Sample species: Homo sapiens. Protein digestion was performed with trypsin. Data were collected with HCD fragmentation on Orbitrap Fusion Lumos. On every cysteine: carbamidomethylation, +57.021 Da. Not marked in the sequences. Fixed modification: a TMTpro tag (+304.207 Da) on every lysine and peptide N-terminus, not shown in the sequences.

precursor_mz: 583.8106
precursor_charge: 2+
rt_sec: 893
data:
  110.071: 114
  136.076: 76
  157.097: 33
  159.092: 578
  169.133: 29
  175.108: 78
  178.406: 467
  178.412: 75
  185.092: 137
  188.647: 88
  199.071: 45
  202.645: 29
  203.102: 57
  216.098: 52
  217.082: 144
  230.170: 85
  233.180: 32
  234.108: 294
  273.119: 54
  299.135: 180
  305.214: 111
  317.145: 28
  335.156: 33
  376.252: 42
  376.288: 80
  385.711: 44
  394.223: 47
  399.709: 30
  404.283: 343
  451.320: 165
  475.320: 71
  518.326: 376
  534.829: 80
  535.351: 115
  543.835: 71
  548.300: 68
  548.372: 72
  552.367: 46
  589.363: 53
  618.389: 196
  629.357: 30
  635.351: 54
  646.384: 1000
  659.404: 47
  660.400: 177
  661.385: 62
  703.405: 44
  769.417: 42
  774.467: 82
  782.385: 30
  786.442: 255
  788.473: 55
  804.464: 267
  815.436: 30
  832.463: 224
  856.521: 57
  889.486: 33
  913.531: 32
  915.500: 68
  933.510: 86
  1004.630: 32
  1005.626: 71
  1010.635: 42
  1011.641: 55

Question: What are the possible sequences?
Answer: VNQWTTN
Assignment confidence: 0.95
Could also be: -

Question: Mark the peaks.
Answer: 159.092 W immonium, 175.108 internal TT-28, 185.092 internal TT-18, 203.102 internal TT, 216.098 y2-18, 217.082 y2-17, 234.108 y2, 305.214 cleaved tag, 317.145 y3-18, 335.156 y3, 376.288 a1, 404.283 b1, 518.326 b2, 618.389 a3, 629.357 b3-17, 646.384 b3, 804.464 a4, 815.436 b4-17, 832.463 b4, 915.500 b5-18, 933.510 b5

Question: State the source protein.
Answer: Dynein light chain Tctex-type 1 (DYNLT1, P63172), residues 39 to 45.